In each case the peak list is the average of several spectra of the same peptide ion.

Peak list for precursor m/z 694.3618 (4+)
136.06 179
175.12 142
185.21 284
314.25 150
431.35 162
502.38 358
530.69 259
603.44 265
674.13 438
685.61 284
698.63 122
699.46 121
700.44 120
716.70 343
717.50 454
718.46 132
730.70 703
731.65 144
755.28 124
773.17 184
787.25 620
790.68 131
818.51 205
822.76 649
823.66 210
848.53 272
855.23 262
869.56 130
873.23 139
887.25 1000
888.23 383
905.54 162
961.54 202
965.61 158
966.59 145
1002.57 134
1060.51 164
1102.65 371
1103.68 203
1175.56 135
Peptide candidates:
  RLLINPEEHPM[+15.9949]LIAEPSTNTAQQR (prob. 99%)
PTMs: oxidation on M11 | Monoisotopic mass: 2773.4181 Da | Bonds covered: 14 of 23 | Residues whose order the peaks leave open: R1-E8, P10-M11
Annotated peaks:
136.06 179 ?
175.12 142 y1
185.21 284 ?
314.25 150 ?
431.35 162 y3
502.38 358 y4
530.69 259 ?
603.44 265 y5
674.13 438 b11^2
685.61 284 ?
698.63 122 ?
699.46 121 ?
700.44 120 ?
716.70 343 ?
717.50 454 y6
718.46 132 y6 iso1
730.70 703 b12^2
731.65 144 ?
755.28 124 ?
773.17 184 ?
787.25 620 b13^2
790.68 131 ?
818.51 205 y7
822.76 649 b14^2
823.66 210 ?
848.53 272 ?
855.23 262 ?
869.56 130 ?
873.23 139 ?
887.25 1000 b15^2
888.23 383 ?
905.54 162 y8
961.54 202 ?
965.61 158 b8
966.59 145 ?
1002.57 134 y9
1060.51 164 ?
1102.65 371 b9
1103.68 203 b9 iso1
1175.56 135 ?

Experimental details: This one is from Zea mays. For these spectra the fragmentation method was HCD. Fragment masses are of low resolution, good to about 0.5 m/z.